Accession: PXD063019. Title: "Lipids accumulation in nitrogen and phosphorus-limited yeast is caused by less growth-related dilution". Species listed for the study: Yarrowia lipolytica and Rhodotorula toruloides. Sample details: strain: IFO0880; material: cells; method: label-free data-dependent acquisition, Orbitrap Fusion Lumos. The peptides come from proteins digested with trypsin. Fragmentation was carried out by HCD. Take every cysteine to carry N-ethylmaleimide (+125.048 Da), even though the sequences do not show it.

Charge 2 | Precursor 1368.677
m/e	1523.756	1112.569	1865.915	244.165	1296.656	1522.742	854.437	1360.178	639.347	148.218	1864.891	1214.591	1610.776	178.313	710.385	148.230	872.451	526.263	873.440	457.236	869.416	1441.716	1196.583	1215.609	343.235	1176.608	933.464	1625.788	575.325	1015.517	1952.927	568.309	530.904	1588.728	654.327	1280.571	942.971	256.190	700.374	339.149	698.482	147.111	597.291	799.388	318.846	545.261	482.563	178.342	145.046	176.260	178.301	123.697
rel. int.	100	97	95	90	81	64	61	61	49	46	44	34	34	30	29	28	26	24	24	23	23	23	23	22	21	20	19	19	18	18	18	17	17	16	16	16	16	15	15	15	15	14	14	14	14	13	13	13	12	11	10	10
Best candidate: GASGLASIAGSPSASPEPSPPSGAQTMVPK
How sure: 90%
Modifications: none | Chemical formula: C116H190N32O42S | Calculated monoisotopic mass: 2735.3436 Da | Bonds covered: 10 of 29 | Order taken from the database: G1-A6, S7-S11, P12-S15, P16-E17, P18-S19, P21-Q25, T26-M27
Fragment ions: 147.111 y1+, 244.165 y2+, 343.235 y3+, 575.325 y5+, 1015.517 y10+, 1112.569 y11+, 1296.656 y13+, 1522.742 y15+, 1864.891 y19+, 457.236 b6+, 872.451 b11+, 1214.591 b15+, 526.263 b7-H2O+, 639.347 b8-H2O+, 710.385 b9-H2O+, 854.437 b11-H2O+, 1196.583 b15-H2O+, 1360.178 parent-NH3++, 1523.756 y15+ 13C